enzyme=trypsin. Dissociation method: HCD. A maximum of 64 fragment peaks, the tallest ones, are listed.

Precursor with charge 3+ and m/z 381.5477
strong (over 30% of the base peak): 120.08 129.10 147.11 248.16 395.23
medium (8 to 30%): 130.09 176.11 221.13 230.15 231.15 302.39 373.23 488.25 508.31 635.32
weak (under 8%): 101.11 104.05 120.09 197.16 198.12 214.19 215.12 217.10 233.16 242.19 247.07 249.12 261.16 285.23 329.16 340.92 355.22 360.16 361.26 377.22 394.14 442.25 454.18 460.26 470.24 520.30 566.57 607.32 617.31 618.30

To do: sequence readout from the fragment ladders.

The 3+ precursor ion, m/z 381.5477, has neutral mass 1141.621 Da.

y ions: C-terminus first, starting mass water plus a proton (19.018):
y1 147.11: +128.09 = K
y2 248.16: +101.05 = T
y3 395.23: +147.07 = F
y4 508.31: +113.08 = L/I
From the end of the y ladder to the whole peptide (MH+): 634.32 = an open gap

b ions read from the N-terminal end; the starting point is a proton (1.007):
b2 242.19: +241.18 = a gap consistent with K + L/I
b3 373.23: +131.04 = M
b4 488.25: +115.02 = D
b5 635.32: +147.07 = F

Together the steps give {241.18}MDFLFTK, with each open stretch written as its mass. Leu and Ile weigh the same, so both are written L.

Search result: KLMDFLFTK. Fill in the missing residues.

241.18 = KL (calculated 241.179)
The whole peptide comes to 1141.621 Da, against 1141.621 measured.

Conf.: near certain, 99%
Explained peaks:
147.11,y1
248.16,y2
395.23,y3
198.12,y3^2
508.31,y4
242.19,b2
373.23,b3
488.25,b4
635.32,b5
129.10,y1-H2O
130.09,y1-NH3
230.15,y2-H2O
377.22,y3-H2O
355.22,b3-H2O
470.24,b4-H2O
617.31,b5-H2O
101.11,a1
214.19,a2
460.26,a4
607.32,a5
221.13,internal FT-CO
233.16,internal FL-CO
247.07,internal MD
249.12,internal FT
261.16,internal FL
360.16,internal LMD
394.14,internal MDF
104.05,M immonium
120.08,F immonium
618.30,b5-H2O M+1